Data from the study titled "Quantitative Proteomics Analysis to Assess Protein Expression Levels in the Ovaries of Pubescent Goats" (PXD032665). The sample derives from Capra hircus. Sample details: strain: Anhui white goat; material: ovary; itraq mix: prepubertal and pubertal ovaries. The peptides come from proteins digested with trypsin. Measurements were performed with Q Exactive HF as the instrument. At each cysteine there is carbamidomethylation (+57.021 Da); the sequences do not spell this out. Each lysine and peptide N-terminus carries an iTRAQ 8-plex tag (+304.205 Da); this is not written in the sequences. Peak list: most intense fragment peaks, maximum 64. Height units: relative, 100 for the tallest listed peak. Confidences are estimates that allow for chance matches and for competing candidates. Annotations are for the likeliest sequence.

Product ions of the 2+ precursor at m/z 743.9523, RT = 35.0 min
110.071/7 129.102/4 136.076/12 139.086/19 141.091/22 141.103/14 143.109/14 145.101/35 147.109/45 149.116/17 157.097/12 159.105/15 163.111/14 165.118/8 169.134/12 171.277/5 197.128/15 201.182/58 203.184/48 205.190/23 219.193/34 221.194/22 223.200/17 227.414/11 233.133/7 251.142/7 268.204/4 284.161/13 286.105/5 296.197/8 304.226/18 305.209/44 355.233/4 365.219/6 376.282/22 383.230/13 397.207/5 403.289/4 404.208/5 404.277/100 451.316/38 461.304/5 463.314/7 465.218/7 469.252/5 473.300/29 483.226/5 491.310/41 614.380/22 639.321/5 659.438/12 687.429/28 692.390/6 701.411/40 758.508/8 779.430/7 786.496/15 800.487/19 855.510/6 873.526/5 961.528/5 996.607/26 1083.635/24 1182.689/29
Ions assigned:
m/z 451.316: y1
m/z 614.380: y2
m/z 701.411: y3
m/z 800.487: y4
m/z 996.607: y6
m/z 1083.635: y7
m/z 404.277: b1
m/z 491.310: b2
m/z 687.429: b4
m/z 786.496: b5
m/z 873.526: b6
m/z 473.300: b2-H2O
m/z 855.510: b6-H2O
m/z 376.282: a1
m/z 463.314: a2
m/z 659.438: a4
m/z 758.508: a5
m/z 284.161: int SPV
m/z 296.197: int PVV
m/z 136.076: Y immonium
m/z 305.209: whole tag
Rank 1: VSPVVSYK
Reliability: very strong, 99%
Close rivals: none
PTMs: only the fixed ones
Formula: C55[13C]14H115N15[15N]2O18
Theoretical neutral mass: 1485.9016 Da
Mass error: -7.8 ppm
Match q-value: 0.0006
Observed mass: 1485.890 Da